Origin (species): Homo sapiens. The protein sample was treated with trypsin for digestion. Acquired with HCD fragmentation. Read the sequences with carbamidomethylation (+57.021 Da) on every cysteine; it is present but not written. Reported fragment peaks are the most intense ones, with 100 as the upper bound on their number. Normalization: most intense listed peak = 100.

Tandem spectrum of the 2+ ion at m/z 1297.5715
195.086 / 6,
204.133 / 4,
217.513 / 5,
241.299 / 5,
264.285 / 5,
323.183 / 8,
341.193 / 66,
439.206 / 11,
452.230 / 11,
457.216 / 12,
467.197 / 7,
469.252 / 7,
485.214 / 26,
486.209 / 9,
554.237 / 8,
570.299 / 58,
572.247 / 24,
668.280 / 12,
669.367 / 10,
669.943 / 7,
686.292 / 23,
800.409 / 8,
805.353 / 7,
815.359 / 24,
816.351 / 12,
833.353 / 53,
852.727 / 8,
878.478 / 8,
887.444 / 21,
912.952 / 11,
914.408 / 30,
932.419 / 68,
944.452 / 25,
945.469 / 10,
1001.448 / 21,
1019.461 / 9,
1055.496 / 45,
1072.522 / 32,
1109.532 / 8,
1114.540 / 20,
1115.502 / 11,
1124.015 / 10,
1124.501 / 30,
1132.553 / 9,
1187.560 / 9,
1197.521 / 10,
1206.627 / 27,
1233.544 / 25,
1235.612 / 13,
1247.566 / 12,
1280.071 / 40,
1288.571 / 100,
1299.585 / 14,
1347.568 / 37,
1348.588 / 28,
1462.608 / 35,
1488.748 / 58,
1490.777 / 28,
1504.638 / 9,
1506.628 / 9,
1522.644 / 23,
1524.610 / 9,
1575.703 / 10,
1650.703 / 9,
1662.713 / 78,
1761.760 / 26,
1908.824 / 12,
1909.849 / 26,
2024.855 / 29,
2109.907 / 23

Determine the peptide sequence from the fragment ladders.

The uncharged mass of the precursor at m/z 1297.5715 (2+) is 2593.128 Da.

y ions in order from the C-terminus, measured from water plus a proton (19.018):
y2 204.133: +185.115 = possibly G + K
y3 341.193: +137.060 = H
y4 469.252: +128.059 = Q
y5 570.299: +101.047 = T
y6 669.367: +99.068 = V
y7 800.409: +131.042 = M
y8 887.444: +87.035 = S
y9 944.452: +57.008 = G
y10 1072.522: +128.070 = Q
y11 1187.560: +115.038 = D
y13 1462.608: +275.048 = possibly C(+57.02) + D
y14 1575.703: +113.095 = L/I
Last y ion to whole peptide (MH+): 1018.43 = a gap, not read here

b series, N-terminal end first, starting from the mass of a proton (1.007):
b? 485.214: +484.207 = a gap, not read here
b? 572.247: +87.033 = S
b? 686.292: +114.045 = N
b? 833.353: +147.061 = F
b? 932.419: +99.066 = V
b? 1019.461: +87.042 = S
b? 1132.553: +113.092 = L/I
b? 1247.566: +115.013 = D
b? 2024.855: +777.289 = a gap, not read here

From b 1247.566, y 1187.560 and the neutral mass: 160.02 = C(+57.02)

So far the sequence reads <484.207>SNFVSLDCDQGSMVTQH<185.115>, with masses in place of the unread parts. I and L are not distinguished.

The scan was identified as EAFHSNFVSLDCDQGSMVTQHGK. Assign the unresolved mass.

EAFH accounts for the 484.207 gap (calc. 484.207).
GK accounts for the 185.115 gap (calc. 185.116).
Peptide mass: 2593.133 Da (calculated).

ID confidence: 0.99
What each peak is:
m/z 195.086: int(HG)
m/z 204.133: y2
m/z 323.183: y3-H2O
m/z 341.193: y3
m/z 452.230: y4-NH3
m/z 457.216: a4
m/z 467.197: b4-H2O
m/z 469.252: y4
m/z 485.214: b4
m/z 486.209: int(FHSN)
m/z 554.237: b5-H2O
m/z 570.299: y5
m/z 572.247: b5
m/z 668.280: b6-H2O
m/z 669.367: y6
m/z 686.292: b6
m/z 800.409: y7
m/z 815.359: b7-H2O
m/z 833.353: b7
m/z 887.444: y8
m/z 914.408: b8-H2O
m/z 932.419: b8
m/z 944.452: y9
m/z 1001.448: b9-H2O
m/z 1019.461: b9
m/z 1055.496: y10-NH3
m/z 1072.522: y10
m/z 1114.540: b10-H2O
m/z 1115.502: b10-NH3
m/z 1124.015: y20 2+
m/z 1132.553: b10
m/z 1187.560: y11
m/z 1197.521: y21 2+
m/z 1247.566: b11
m/z 1288.571: p-H2O 2+
m/z 1347.568: y12
m/z 1462.608: y13
m/z 1504.638: b13-H2O
m/z 1522.644: b13
m/z 1575.703: y14
m/z 1650.703: b14
m/z 1662.713: y15
m/z 1761.760: y16
m/z 1908.824: y17
m/z 2024.855: b18
m/z 2109.907: y19